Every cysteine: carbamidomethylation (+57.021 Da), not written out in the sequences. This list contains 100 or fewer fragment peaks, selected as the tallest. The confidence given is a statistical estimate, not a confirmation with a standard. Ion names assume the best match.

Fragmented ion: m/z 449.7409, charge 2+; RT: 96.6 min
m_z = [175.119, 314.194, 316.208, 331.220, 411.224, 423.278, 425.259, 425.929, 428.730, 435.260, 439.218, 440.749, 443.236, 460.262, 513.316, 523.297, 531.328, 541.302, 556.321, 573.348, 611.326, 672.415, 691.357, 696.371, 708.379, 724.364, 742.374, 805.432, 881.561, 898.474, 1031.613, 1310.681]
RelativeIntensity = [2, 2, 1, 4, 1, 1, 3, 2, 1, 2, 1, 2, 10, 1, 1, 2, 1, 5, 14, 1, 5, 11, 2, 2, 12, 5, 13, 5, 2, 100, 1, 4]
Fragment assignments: 175.119 (y1), 314.194 (y2-NH3), 331.220 (y2), 411.224 (a4), 439.218 (b4), 443.236 (y3-NH3), 460.262 (y3), 556.321 (y4-NH3), 573.348 (y4), 672.415 (y5), 696.371 (a6), 724.364 (b6), 898.474 (p)
Candidates:
* [Gln->pyro-Glu]-QDVLERR - 0.99
Precursor mass error: +0.5 ppm
Share of listed intensity explained: 70%
Bond coverage: 5 of 6
Order not shown by the fragments: Q1-D2

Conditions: This one is from Physcomitrium patens. The protease here was trypsin. Source instrument: LTQ Orbitrap Velos.